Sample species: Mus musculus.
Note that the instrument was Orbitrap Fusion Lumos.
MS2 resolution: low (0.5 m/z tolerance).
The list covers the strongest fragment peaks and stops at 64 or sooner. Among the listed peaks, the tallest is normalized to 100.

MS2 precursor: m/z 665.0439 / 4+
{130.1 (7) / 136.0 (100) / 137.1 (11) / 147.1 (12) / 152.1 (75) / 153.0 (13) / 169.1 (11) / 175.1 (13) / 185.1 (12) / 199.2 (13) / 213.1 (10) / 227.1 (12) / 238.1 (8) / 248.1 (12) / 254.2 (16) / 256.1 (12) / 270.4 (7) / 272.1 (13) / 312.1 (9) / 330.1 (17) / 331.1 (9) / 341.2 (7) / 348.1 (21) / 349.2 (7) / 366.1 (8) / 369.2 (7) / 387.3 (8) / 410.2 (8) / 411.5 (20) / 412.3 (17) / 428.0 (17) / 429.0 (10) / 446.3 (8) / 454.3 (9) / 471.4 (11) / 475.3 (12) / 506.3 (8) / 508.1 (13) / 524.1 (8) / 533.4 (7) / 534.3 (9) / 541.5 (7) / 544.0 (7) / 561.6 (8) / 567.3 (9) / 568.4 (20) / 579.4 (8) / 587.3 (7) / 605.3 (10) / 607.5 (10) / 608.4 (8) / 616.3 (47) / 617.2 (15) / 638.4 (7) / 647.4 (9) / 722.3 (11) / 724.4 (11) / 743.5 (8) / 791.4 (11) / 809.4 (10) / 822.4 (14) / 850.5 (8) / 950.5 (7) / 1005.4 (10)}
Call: SRSPVDS(ph)PVPASMFAPEPSS(ph)PGAAR
Certainty: weak
Close rivals: SRS(ph)PVDSPVPASMFAPEPSS(ph)PGAAR [very weak]
Protein's organism: Mus musculus
Assignments under the best match:
175.1	y1
227.1	b2-NH3
410.2	b4-H2O
428.0	b4
471.4	y5
587.3	b11^2
638.4	y6
647.4	b13-H3PO4^2
724.4	y8-H3PO4
809.4	b7
822.4	y8
950.5	y10-H3PO4
1005.4	b9